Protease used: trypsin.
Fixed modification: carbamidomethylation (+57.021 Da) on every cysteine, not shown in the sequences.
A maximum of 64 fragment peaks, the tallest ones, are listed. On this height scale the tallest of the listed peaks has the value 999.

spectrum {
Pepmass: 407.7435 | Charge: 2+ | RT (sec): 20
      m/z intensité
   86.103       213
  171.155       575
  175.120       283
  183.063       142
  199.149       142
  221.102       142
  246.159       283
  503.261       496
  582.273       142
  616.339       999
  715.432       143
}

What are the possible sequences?
VVLQEAR (0.99)

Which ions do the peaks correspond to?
{"y1": 175.120, "y2": 246.159, "y4": 503.261, "y5": 616.339}

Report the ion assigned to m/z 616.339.
It is y5 at m/z 616.339: the last 5 residues (LQEAR), charge 1+.

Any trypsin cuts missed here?
No site was missed.

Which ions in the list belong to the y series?
y1, y2, y4 and y5.

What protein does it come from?
Biotin synthase (bioB, O25956, Helicobacter pylori), residues 44 to 50.